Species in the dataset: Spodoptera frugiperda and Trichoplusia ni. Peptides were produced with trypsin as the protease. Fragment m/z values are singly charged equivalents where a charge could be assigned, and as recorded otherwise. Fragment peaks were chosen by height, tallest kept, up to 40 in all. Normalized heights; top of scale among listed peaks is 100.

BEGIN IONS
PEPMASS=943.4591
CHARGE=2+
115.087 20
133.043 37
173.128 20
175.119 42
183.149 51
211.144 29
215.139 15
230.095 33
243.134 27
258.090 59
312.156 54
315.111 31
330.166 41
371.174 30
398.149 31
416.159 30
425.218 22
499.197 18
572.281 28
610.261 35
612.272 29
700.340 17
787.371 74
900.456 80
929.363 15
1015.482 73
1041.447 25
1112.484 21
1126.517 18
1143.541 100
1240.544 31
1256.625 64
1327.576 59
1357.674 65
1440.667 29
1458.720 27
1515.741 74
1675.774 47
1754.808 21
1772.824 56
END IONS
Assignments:
1143.541	y9
900.456	y7
1515.741	y13
787.371	y6
1015.482	y8
1357.674	y11
1256.625	y10
258.090	internal-PC(cam)
1772.824	y15
183.149	a2
1675.774	y14
175.119	y1
133.043	imm C(cam)
230.095	internal-PC(cam)-CO
315.111	internal-PC(cam)G
371.174	b3
416.159	internal-PC(cam)GT
211.144	b2
572.281	y4
1458.720	y12
425.218	y3
1754.808	y15-H2O
1126.517	y9-NH3
700.340	y5
215.139	internal-TL
Putative peptide: LPC(cam)GTTLQDISQFSYR (very high)
Mods: carbamidomethylation on C3
Chemical formula: C82H128N22O27S
Calculated mass: 1884.9040 Da
Explained intensity: 71%
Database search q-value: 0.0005
Protein match: SFRICE_003544 (LOC118265403, A0A2H1V6R5)
Location: 132-147
Taxon: Spodoptera frugiperda
Neutral mass: 1884.904 Da
Stretches of unproven order: S14-Y15